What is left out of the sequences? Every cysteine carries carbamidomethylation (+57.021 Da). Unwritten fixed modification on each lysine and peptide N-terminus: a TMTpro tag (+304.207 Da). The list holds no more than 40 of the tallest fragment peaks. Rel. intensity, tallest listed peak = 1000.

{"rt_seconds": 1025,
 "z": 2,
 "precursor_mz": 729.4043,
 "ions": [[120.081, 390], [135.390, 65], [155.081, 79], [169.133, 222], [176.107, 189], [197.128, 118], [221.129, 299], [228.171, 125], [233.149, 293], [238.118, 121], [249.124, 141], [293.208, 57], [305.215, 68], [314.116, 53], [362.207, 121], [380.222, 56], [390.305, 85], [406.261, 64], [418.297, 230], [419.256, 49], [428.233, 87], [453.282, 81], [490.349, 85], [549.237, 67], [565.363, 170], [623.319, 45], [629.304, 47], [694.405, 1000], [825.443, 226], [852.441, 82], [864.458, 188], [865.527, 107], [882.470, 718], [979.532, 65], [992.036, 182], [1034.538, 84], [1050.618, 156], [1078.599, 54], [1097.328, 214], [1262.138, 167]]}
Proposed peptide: IFEMGPVFTL
Match confidence: almost certain, 99%
Modified residues: only the fixed ones | Chemical formula: C64[13C]7H109N11[15N]2O17S | Monoisotopic mass: 1456.7961 Da | Mass error: -1.4 ppm | Matched intensity: 68% | Backbone bonds with an ion: 8 of 9 | Order not fixed by the main ion series: T9-L10
Peak annotations: y2 +TL at 233.149; y3 +F at 380.222; b1 +I at 418.297; b2 +F at 565.363; b3 +E at 694.405; b4 +M at 825.443; b5 +G at 882.470; b6 +P at 979.532; b7 +V at 1078.599; y3-H2O at 362.207; b5-H2O at 864.458; a1 at 390.305; internal GP at 155.081; internal PV-CO at 169.133; internal PV at 197.128; internal FT-CO at 221.129; internal FT at 249.124; imm F at 120.081; cleaved tag at 305.215

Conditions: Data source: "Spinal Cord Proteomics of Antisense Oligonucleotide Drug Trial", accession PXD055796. Sample species: Homo sapiens. Sample details: run type: fraction series; material: spinal cord tissue; extract: high-pH reversed-phase peptide fraction; fraction: 23. The sample was digested using trypsin. Fragmentation by HCD; spectra measured on Orbitrap Astral.